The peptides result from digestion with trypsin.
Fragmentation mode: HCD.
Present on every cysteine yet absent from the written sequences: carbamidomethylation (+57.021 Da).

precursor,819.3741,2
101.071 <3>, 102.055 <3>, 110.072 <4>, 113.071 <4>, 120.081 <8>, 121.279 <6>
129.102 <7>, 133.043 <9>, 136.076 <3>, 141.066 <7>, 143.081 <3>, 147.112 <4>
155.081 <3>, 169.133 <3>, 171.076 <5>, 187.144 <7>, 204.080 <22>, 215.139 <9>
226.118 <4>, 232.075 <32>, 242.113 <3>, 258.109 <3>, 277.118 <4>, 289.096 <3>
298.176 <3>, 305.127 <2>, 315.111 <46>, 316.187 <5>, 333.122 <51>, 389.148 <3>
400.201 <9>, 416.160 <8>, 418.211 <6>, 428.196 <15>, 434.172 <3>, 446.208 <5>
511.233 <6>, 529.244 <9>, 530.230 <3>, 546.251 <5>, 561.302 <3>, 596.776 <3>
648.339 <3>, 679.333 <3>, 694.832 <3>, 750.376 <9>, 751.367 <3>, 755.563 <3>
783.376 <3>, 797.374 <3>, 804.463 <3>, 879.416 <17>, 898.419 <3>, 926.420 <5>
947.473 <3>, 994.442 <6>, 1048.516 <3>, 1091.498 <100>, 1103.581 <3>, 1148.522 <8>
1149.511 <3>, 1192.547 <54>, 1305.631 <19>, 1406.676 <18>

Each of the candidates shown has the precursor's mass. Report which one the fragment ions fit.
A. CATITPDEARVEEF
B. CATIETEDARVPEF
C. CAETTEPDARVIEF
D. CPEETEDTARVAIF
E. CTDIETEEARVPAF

CATITPDEARVEEF, choice A. Count the b and y ions that match: 13 for A, 7 for B, 2 for C, 0 for D and 0 for E.

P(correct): 99%
Annotation: y5 = 679.333 | y6 = 750.376 | y7 = 879.416 | y8 = 994.442 | y9 = 1091.498 | y9^2 = 546.251 | y10 = 1192.547 | y10^2 = 596.776 | y11 = 1305.631 | y12 = 1406.676 | b2 = 232.075 | b3 = 333.122 | b4 = 446.208 | y2-18 = 277.118 | y12-18^2 = 694.832 | b3-18 = 315.111 | b4-18 = 428.196 | b5-18 = 529.244 | a1 = 133.043 | a2 = 204.080 | a3 = 305.127 | a4 = 418.211 | internal-TI-28 = 187.144 | internal-TI = 215.139 | internal-TIT-18 = 298.176 | internal-TIT = 316.187 | imm E = 102.055 | imm F = 120.081